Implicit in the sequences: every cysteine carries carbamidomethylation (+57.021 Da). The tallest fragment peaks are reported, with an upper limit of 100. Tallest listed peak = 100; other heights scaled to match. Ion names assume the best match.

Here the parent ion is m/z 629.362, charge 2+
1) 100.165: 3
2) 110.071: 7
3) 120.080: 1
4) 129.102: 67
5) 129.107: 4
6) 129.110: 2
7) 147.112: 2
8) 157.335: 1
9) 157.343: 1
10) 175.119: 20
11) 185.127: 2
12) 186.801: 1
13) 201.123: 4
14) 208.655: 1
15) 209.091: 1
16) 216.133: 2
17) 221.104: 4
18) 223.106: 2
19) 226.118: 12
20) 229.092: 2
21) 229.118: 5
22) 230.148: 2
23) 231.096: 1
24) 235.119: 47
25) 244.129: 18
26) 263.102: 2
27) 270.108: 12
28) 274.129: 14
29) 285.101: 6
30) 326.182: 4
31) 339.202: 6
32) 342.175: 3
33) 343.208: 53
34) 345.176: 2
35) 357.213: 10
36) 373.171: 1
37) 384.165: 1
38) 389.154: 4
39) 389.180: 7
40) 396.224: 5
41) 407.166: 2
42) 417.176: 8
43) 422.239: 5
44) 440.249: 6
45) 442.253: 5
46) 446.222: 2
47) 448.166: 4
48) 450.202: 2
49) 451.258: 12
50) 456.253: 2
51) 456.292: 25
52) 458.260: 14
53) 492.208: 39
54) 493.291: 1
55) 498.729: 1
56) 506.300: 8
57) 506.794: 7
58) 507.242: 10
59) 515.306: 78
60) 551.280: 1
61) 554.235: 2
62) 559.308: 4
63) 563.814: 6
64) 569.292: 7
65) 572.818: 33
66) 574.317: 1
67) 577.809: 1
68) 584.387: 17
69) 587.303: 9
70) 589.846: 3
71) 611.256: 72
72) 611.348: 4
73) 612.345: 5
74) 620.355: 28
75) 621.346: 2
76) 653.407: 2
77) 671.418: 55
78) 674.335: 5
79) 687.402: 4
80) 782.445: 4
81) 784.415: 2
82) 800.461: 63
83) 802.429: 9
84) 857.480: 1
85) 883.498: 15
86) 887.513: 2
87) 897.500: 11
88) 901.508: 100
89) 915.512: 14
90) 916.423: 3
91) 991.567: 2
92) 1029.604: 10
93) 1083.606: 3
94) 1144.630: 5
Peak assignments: 175.12 (y1+ +R); 343.21 (y3+ +PA); 456.29 (y4+ +I); 584.39 (y5+ +K); 671.42 (y6+ +S); 800.46 (y7+ +E); 901.51 (y8+ +T); 451.26 (y8++); 1029.60 (y9+ +K); 515.31 (y9++); 1144.63 (y10+ +D); 572.82 (y10++); 229.12 (b2+ +LD); 357.21 (b3+ +K); 458.26 (b4+ +T); 587.30 (b5+ +E); 674.34 (b6+ +S); 802.43 (b7+ +K); 915.51 (b8+ +I); 1083.61 (b10+ +PA); 326.18 (y3-NH3+); 653.41 (y6-H2O+); 782.45 (y7-H2O+); 883.50 (y8-H2O+); 442.25 (y8-H2O++); 506.30 (y9-H2O++); 563.81 (y10-H2O++); 339.20 (b3-H2O+); 440.25 (b4-H2O+); 569.29 (b5-H2O+); 784.42 (b7-H2O+); 897.50 (b8-H2O+); 201.12 (a2+); 559.31 (a5+); 887.51 (a8+); 620.36 (prec-H2O++); 216.13 (int(SK)); 230.15 (int(KT)); 231.10 (int(TE)); 244.13 (int(DK)); 345.18 (int(DKT)); 446.22 (int(KTES))
Putative peptide: LDKTESKIPAR
Assignment confidence: almost certain
Modifications: none | Calculated monoisotopic mass: 1256.7089 Da | Matched intensity: 63% | Cleavages seen: 9 of 10 | From protein: Dysferlin (DYSF, O75923) | Taxon: Homo sapiens

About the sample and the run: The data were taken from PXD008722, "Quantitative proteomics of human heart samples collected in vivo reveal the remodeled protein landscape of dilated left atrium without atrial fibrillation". Organism: Homo sapiens. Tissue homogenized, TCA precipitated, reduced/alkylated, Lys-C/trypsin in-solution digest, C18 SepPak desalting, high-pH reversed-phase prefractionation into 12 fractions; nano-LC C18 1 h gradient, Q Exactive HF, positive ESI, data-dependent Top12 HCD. The sample: material: right atrium biopsy; clinical group: mitral valve regurgitation; fraction: 7. The sample was digested using trypsin. Fragmented using HCD.